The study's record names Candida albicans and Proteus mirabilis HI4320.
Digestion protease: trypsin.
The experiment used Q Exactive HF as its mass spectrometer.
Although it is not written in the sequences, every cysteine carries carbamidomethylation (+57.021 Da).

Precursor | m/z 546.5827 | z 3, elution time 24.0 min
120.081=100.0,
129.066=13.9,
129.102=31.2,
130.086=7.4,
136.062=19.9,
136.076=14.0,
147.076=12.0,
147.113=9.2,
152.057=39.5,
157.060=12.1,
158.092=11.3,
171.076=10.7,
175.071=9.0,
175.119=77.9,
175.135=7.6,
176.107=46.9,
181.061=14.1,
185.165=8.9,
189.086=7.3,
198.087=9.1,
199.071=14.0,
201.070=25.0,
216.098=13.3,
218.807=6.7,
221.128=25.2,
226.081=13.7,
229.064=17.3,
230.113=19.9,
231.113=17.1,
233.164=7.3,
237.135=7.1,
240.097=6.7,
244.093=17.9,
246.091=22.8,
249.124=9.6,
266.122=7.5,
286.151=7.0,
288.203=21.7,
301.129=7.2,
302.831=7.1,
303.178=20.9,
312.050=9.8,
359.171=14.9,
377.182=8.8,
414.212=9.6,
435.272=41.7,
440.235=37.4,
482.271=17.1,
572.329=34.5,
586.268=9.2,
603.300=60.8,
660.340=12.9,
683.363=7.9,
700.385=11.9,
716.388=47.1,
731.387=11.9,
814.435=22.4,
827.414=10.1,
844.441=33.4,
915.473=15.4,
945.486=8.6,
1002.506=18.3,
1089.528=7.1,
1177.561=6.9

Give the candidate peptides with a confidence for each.
1. MNESSSSTNQHFIR	99%

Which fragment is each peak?
175.119: y1
288.203: y2
435.272: y3
572.329: y4
700.385: y5
814.435: y6
915.473: y7
1002.506: y8
1089.528: y9
246.091: b2
158.092: y1-17
683.363: y5-17
229.064: b2-17
120.081: F immonium
Probably co-isolated: FTQLYHQR, 2+, precursor 546.78. Ions: b2 249.124, y2 303.178, b3 377.182, y3 440.235, y4 603.300, y5 716.388, y6 844.441, y7 945.486